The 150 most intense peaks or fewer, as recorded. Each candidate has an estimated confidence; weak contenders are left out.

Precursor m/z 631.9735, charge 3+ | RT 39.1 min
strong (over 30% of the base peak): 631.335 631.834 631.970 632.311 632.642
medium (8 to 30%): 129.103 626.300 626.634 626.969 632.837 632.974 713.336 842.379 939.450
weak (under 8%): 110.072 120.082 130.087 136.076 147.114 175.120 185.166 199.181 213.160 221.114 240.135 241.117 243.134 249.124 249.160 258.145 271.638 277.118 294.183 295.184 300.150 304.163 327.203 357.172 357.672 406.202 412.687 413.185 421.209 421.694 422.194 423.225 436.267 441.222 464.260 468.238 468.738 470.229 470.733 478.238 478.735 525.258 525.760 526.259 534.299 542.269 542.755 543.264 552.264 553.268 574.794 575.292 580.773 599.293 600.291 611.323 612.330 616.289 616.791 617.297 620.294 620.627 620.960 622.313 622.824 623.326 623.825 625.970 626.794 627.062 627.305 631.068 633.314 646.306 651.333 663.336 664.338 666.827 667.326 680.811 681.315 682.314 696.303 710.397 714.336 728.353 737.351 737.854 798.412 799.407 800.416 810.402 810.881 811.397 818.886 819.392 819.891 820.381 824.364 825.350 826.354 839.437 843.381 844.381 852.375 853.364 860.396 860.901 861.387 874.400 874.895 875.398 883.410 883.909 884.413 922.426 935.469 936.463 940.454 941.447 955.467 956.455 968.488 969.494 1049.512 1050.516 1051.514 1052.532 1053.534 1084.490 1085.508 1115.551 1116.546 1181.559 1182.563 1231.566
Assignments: 110.072 (immonium H), 120.082 (immonium F), 136.076 (immonium Y), 175.120 (y1), 221.114 (y3^2), 240.135 (b2-18), 241.117 (b2-17), 243.134 (LE internal), 249.124 (EF-28 internal), 258.145 (b2), 271.638 (y4^2), 277.118 (EF internal), 300.150 (y5^2), 304.163 (y2), 357.172 (y6^2), 357.672 (y6^2 M+1), 406.202 (EYL internal), 412.687 (y7-18^2), 413.185 (y7-18^2 M+1), 421.209 (b3), 421.694 (y7^2), 422.194 (y7^2 M+1), 441.222 (y3), 470.229 (b7^2), 470.733 (b7^2 M+1), 478.238 (y8^2), 478.735 (y8^2 M+1), 534.299 (b4), 542.269 (y4), 542.755 (y9^2), 553.268 (YLEF internal), 599.293 (y5), 600.291 (y5 M+1), 616.289 (y10^2), 616.791 (y10^2 M+1), 617.297 (y10^2 M+2), 625.970 (parent-18^3), 626.300 (parent-17^3), 626.634 (parent-17^3 M+1), 626.969 (parent-17^3 M+2), 627.305 (parent-17^3 M+3), 631.970 (parent^3), 646.306 (b5-17), 663.336 (b5), 664.338 (b5 M+1), 680.811 (y11^2), 681.315 (y11^2 M+1), 696.303 (y6-17), 713.336 (y6), 714.336 (y6 M+1), 728.353 (y12-18^2), 737.351 (y12^2), 737.854 (y12^2 M+1), 810.402 (b6), 818.886 (y13^2), 819.392 (y13^2 M+1), 819.891 (y13^2 M+2), 824.364 (y7-18), 825.350 (y7-17), 826.354 (y7-17 M+1), 842.379 (y7), 843.381 (y7 M+1), 844.381 (y7 M+2), 860.396 (b14^2), 860.901 (b14^2 M+1), 874.400 (y14-18^2), 874.895 (y14-17^2), 875.398 (y14-17^2 M+1), 883.410 (y14^2), 883.909 (y14^2 M+1), 884.413 (y14^2 M+2), 922.426 (b7-17), 939.450 (b7), 940.454 (b7 M+1), 955.467 (y8), 1052.532 (b8), 1053.534 (b8 M+1), 1084.490 (y9), 1181.559 (b9), 1182.563 (b9 M+1), 1231.566 (y10)
Call: KEYLEFEIENGTHER
P(correct): 0.99
Modified residues: none | Calculated mass: 1892.8905 Da | Error: +4.3 ppm | Explained intensity: 41% | Organism: Homo sapiens | Precursor neutral mass: 1892.899 Da

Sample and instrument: Sample species: Homo sapiens. Fragmented by HCD.